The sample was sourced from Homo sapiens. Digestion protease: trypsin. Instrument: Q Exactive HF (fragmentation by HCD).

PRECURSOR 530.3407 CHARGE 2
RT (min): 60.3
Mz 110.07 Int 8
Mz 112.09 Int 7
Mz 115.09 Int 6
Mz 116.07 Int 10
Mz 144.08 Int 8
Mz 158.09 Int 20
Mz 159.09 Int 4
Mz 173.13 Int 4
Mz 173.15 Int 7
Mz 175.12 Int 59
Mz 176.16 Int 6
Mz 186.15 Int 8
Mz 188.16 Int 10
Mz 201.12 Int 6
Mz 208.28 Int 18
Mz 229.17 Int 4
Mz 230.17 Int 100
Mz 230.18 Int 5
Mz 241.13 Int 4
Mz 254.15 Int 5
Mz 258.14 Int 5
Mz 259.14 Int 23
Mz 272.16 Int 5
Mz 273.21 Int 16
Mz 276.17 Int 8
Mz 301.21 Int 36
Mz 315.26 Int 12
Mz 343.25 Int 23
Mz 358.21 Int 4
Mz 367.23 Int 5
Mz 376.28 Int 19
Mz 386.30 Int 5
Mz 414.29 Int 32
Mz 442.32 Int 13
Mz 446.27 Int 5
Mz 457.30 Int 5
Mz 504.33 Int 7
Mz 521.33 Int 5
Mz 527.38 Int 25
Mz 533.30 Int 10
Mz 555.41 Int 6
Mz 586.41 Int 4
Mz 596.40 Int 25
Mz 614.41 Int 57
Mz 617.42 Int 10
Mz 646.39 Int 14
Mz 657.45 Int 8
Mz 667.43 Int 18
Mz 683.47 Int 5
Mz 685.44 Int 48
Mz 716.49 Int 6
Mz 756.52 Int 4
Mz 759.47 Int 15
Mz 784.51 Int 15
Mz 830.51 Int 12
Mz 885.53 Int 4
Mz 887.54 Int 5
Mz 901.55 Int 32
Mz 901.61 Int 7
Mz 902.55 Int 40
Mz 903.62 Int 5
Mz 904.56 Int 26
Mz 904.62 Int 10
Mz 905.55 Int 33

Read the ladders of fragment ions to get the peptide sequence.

Precursor m/z 530.3407 at 2+ works out to 1058.667 Da neutral mass.

For the y series, read from the C-terminus and start from water plus a proton (19.018):
y1 175.12: +156.10 = R
y2 276.17: +101.05 = T
y4 446.27: +170.10 = a gap that could be A + V, or G + L/I
y5 533.30: +87.03 = S
y6 646.39: +113.09 = L/I
y7 759.47: +113.08 = L/I
From the last y ion up to MH+: 300.20 = A with the terminal +229.16

In the b series, reading runs from the N-terminus and begins at a proton (1.007):
b1 301.21: +300.20 = A with the terminal +229.16
b2 414.29: +113.08 = L/I
b3 527.38: +113.09 = L/I
b4 614.41: +87.03 = S
b5 685.44: +71.03 = A
b6 784.51: +99.07 = V
Between the last b ion and the whole peptide (MH+ - H2O): 257.15 = a gap that could be R + T

Peptide: (+229.16)-ALLSAVTR | calculated mass: 1058.665 Da. The mass differences alone cannot distinguish L from I.

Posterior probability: 99%
Labelled peaks:
imm R-NH3 112.09
y1-NH3 158.09
internal-LS-CO 173.13
y1 175.12
internal-LS 201.12
intact tag 230.17
internal-LSA-H2O 254.15
internal-SAV 258.14
y2-NH3 259.14
internal-LSA 272.16
a1 273.21
y2 276.17
b1 301.21
y3-NH3 358.21
a2 386.30
b2 414.29
y4 446.27
p-H2O++ 521.33
b3 527.38
y5 533.30
a4 586.41
b4-H2O 596.40
b4 614.41
y6 646.39
a5 657.45
b5-H2O 667.43
b5 685.44
a6 756.52
y7 759.47
b6 784.51